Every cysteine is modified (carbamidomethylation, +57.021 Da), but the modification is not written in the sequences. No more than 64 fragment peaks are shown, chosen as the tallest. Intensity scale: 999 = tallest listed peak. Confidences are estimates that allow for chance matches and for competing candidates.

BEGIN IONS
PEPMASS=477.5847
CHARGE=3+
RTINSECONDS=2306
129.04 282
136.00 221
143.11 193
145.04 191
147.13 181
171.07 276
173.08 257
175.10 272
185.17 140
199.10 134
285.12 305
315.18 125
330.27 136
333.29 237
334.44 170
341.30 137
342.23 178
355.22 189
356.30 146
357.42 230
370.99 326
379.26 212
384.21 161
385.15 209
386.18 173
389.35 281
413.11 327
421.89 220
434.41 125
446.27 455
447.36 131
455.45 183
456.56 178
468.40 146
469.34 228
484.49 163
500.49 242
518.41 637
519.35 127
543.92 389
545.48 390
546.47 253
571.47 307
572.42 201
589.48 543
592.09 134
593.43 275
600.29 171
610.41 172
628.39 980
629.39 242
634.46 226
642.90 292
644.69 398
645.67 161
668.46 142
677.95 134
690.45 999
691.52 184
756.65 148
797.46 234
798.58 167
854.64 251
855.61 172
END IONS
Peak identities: 175.10 y1 +R | 389.35 y3 +TI | 518.41 y4 +E | 589.48 y5 +A | 690.45 y6 +T | 285.12 b2 +HF | 571.47 b6 | 628.39 b7 +G | 370.99 b8 2+ +I | 610.41 b7-H2O | 421.89 b9 2+ or y8-H2O 2+ | 519.35 y4 13C | 629.39 b7 13C | 691.52 y6 13C
Peptide candidates:
- HFASGAGITAETIR [99%]
Molecular formula: C62H99N19O20
Theoretical neutral mass: 1429.7314 Da
Mass error: +0.6 ppm
Share of listed intensity explained: 35%
Backbone bonds with an ion: 8 of 13
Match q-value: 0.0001
Source protein: Glutamine-dependent NAD(+) synthetase (nadE, B7KN64)
Residues: 146-159
Taxon: Methylorubrum extorquens
Order not fixed by the main ion series: H1-F2, A3-A6, T12-I13

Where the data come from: Source organism: Methylorubrum extorquens PA1. Recorded for this sample: strain: PA1; material: bacterial cells. Digestion enzyme: trypsin. Instrument: Orbitrap Fusion; fragmentation: HCD. The fragment scans are low resolution (about ±0.5 m/z).